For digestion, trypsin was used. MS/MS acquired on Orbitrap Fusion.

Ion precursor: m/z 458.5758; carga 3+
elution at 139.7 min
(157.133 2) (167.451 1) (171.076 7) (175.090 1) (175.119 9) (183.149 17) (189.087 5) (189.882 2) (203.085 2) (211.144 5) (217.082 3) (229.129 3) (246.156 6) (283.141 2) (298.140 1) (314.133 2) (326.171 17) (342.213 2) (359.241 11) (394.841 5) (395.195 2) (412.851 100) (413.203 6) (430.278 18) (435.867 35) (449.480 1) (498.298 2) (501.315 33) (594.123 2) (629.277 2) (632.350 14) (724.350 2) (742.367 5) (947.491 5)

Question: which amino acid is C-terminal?
Arginine [R].

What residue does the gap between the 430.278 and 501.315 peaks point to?
The spacing of 71.037 matches alanine (A), whose residue mass is 71.037.

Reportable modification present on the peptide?
No, there is none to report.

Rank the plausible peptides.
TDPIDSLMAALAR
Probability: 99%

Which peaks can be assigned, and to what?
m/z 175.12: y1
m/z 189.09: a2
m/z 217.08: b2
m/z 229.13: y2-NH3
m/z 246.16: y2
m/z 314.13: b3
m/z 326.17: int(DPI)
m/z 342.21: y3-NH3
m/z 359.24: y3
m/z 413.20: int(PIDS)
m/z 430.28: y4
m/z 501.32: y5
m/z 629.28: b6
m/z 632.35: y6
m/z 724.35: b7-H2O
m/z 742.37: b7
m/z 947.49: y9

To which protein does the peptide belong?
Hydrolase, NUDIX family (SPO0025, Q5LWH6, Ruegeria pomeroyi), residues 2 to 14.

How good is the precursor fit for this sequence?
The deviation from the calculated m/z of 458.5746 is +2.6 ppm.